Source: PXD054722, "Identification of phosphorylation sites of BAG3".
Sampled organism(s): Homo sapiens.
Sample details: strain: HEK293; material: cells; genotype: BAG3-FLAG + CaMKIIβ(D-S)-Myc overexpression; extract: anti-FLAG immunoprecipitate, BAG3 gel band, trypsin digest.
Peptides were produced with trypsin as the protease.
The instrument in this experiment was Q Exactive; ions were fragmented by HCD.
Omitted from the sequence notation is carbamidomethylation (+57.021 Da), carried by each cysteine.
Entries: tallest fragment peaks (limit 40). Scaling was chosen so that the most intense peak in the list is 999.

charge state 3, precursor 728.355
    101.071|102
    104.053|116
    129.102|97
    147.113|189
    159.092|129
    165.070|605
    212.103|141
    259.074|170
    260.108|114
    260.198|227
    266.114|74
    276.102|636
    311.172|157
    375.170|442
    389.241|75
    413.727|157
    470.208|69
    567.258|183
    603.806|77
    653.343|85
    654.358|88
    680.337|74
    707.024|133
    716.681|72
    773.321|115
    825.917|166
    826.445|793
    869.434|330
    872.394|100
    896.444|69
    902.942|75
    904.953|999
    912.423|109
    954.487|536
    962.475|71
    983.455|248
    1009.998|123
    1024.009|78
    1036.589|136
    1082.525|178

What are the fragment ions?
147.11 y(1), 260.20 y(2), 389.24 y(3), 826.45 y(7), 413.73 y(7)^2+, 1036.59 y(9), 654.36 y(11)^2+, 825.92 y(15)^2+, 869.43 y(16)^2+, 904.95 y(17)^2+, 954.49 y(18)^2+, 276.10 b(2), 375.17 b(3), 129.10 y(1)-H2O, 896.44 y(17)-NH3^2+, 1010.00 y(19)-NH3^2+, 212.10 b(2)-CH4SO, 259.07 b(2)-NH3, 311.17 b(3)-CH4SO, 707.02 precursor-CH4SO^3+, 470.21 int. PGWE, 567.26 int. PPGWE, 680.34 int. PPGWEI, 101.07 Imm-Q, 104.05 Imm-M, 159.09 Imm-W

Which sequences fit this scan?
M[Oxidation]QVASGNGDRDPLPPGWEIK
Estimated probability: 99%